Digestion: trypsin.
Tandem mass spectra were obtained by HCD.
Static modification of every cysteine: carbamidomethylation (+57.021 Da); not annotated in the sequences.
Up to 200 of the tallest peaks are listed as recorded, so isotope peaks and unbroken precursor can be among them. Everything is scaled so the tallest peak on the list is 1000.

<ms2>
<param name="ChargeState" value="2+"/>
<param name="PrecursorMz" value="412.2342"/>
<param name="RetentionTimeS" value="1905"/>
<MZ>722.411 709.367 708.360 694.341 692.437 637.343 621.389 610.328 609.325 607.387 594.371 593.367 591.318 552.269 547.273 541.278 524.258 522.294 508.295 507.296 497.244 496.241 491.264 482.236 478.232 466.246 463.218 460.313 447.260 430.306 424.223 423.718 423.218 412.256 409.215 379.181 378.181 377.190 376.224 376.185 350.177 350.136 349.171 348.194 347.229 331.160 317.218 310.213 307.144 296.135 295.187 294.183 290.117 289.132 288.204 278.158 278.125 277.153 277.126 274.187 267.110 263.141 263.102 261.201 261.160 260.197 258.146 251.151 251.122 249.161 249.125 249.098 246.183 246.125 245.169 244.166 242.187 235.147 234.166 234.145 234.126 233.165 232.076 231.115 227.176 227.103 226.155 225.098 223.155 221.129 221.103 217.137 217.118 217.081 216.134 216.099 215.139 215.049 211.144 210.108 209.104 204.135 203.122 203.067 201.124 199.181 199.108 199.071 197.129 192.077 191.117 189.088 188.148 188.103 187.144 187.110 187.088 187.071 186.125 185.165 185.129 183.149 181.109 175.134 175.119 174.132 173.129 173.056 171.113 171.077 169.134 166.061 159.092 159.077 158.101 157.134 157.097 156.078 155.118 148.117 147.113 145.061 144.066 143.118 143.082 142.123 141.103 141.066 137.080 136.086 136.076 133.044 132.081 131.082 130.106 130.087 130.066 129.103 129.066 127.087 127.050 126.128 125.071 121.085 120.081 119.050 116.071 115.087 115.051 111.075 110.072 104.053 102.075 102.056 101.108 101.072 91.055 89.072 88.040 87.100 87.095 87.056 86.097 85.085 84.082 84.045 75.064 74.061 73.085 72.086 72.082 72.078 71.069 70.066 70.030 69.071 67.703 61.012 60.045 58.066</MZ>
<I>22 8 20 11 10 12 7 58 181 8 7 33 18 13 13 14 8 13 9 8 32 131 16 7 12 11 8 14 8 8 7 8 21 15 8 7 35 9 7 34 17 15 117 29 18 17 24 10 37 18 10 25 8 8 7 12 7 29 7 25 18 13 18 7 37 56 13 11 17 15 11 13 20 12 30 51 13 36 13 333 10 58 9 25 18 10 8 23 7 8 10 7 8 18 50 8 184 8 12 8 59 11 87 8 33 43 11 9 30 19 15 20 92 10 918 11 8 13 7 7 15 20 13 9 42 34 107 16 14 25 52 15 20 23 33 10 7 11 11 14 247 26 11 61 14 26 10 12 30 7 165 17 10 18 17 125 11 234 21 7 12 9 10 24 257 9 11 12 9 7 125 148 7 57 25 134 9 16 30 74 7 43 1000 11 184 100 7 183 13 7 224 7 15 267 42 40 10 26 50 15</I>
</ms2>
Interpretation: TLIFDSK, probability 0.99
Calculated mass: 822.4487 Da
Precursor error: +6.2 ppm
Bonds covered: 6 of 6
Neutral mass: 822.454 Da
Residues the ladder does not order: none
What each peak is: 147.113 y1, 234.145 y2, 349.171 y3, 496.241 y4, 609.325 y5, 722.411 y6, 215.139 b2, 129.103 y1-H2O, 130.087 y1-NH3, 216.134 y2-H2O, 217.118 y2-NH3, 331.160 y3-H2O, 478.232 y4-H2O, 591.318 y5-H2O, 197.129 b2-H2O, 310.213 b3-H2O, 74.061 a1, 187.144 a2, 199.181 internal LI-CO, 203.067 internal DS, 227.176 internal LI, 233.165 internal IF-CO, 261.160 internal IF, 263.102 internal FD, 350.136 internal FDS, 376.185 internal IFD, 463.218 internal IFDS, 60.045 S immonium, 84.082 K-NH3 immonium, 86.097 L/I immonium, 88.040 D immonium, 101.108 K immonium, 120.081 F immonium, 75.064 a1 M+1, 85.085 K-NH3 immonium M+1, 87.100 L/I immonium M+1, 121.085 F immonium M+1, 130.106 y1-H2O M+1, 148.117 y1 M+1, 188.148 a2 M+1, 217.137 y2-H2O M+1, 234.166 internal IF-CO M+1, 235.147 y2 M+1, 350.177 y3 M+1, 377.190 internal IFD M+1, 497.244 y4 M+1, 610.328 y5 M+1